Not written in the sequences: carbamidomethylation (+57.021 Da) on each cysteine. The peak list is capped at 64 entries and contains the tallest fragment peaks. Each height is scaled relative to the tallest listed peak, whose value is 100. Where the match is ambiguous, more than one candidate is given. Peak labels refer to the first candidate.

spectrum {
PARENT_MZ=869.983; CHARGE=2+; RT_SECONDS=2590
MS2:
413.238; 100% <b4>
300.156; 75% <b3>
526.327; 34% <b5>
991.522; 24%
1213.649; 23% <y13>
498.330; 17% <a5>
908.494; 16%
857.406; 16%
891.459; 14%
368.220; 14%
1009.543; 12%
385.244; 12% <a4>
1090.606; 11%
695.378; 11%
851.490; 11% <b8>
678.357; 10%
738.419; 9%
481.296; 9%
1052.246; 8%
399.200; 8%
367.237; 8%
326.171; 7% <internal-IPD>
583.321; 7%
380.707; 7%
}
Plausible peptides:
#1 GIELIPDIIANAGGVTVS [low, 60%]
#2 other [low, 40%]

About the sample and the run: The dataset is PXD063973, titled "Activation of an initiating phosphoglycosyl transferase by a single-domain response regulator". In terms of species, the sample is from Myxococcus xanthus DK 1622. The study asks how the phosphorylated single-domain response regulator EpsW activates exopolysaccharide biosynthesis in Myxococcus xanthus. It compares whole-cell proteomes of an epsW deletion mutant and wild type, and uses MiniTurbo proximity labelling (mTurbo-EpsW versus an sfGFP-mTurbo control) in wild type, difE and difD difG mutant backgrounds to find EpsW interaction partners. Experimental condition: strain: DK1622 background; material: cells. Protease: trypsin. The mass spectrometer used was Orbitrap Exploris 480, with HCD as the fragmentation method.